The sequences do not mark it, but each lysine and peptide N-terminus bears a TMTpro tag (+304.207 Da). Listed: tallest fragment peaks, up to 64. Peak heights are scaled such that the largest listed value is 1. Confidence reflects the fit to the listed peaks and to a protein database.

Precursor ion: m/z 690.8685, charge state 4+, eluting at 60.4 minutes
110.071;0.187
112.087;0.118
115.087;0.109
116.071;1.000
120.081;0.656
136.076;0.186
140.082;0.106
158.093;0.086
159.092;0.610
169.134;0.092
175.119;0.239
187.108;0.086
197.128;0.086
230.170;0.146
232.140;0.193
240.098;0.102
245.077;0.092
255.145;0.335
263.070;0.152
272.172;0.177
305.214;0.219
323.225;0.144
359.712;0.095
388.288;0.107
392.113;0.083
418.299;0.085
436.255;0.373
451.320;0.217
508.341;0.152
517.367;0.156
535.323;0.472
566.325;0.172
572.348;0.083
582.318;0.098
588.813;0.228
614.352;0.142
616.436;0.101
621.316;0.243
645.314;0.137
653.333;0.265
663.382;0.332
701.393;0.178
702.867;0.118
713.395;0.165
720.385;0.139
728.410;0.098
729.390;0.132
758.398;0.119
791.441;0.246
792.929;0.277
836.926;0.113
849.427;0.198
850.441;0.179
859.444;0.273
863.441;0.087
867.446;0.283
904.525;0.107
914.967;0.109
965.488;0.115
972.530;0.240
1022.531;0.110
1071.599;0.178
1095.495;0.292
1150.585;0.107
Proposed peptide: RAGELTEDEVERVITIMQNPR (confidence 99%)
Elemental formula: C110[13C]7H199N33[15N]2O39S | Calculated monoisotopic mass: 2759.4561 Da | Precursor error: -4.0 ppm | Explained intensity: 34% | Backbone bonds with an ion: 16 of 20 | Precursor neutral mass: 2759.445 Da | Order not shown by the fragments: A2-E4, M17-N19
Assigned peaks: Imm-R-NH3 112.087 | y(1)-NH3+ 158.093 | y(1)+ 175.119 | y(2)-NH3+ 255.145 | y(2)+ 272.172 | whole tag 305.214 | b(4)++ 359.712 | b(3)-NH3+ 572.348 | b(8)++ 588.813 | y(10)++ 614.352 | y(5)+ 645.314 | b(9)++ 653.333 | b(4)-NH3+ 701.393 | b(10)++ 702.867 | y(12)++ 728.410 | y(6)+ 758.398 | y(13)++ 792.929 | b(12)-NH3++ 836.926 | y(14)++ 850.441 | y(7)+ 859.444 | y(15)++ 914.967 | y(16)++ 965.488 | y(8)+ 972.530 | y(9)+ 1071.599 | y(20)++ 1150.585

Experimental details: The sample material stems from Homo sapiens. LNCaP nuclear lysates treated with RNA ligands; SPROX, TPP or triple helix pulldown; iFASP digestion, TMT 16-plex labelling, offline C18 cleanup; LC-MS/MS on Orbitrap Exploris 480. Recorded for this sample: strain: LNCaP; material: nuclear lysate. Digest: trypsin. For these measurements the instrument was Orbitrap Exploris 480 and fragmentation was done by HCD.